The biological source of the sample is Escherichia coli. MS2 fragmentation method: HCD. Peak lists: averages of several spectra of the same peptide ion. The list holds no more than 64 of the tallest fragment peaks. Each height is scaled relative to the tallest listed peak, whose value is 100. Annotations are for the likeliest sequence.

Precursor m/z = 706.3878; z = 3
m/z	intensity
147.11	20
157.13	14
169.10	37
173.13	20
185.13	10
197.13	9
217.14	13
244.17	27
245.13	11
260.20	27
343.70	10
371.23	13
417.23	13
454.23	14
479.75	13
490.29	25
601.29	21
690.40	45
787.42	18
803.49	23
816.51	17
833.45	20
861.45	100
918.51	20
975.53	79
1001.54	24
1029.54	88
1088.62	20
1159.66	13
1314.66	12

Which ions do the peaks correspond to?
y1 (147.11) | y2 (260.20) | y4 (490.29) | y6 (690.40) | y7 (803.49) | y8 (918.51) | y9 (975.53) | y10 (1088.62) | y11 (1159.66) | b5 (601.29) | b7 (861.45) | b8^2+ (479.75) | b9 (1029.54) | b12 (1314.66) | y3-18 (371.23) | a2 (173.13) | a7 (833.45) | a9 (1001.54) | internal-AI-28 (157.13) | internal-PA (169.10) | internal-AI (185.13) | internal-FP-28 (217.14) | internal-FP (245.13) | internal-PAIGD (454.23)

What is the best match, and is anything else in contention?
SLERDIFPAIGDISITEIK
Confidence in the match: 0.99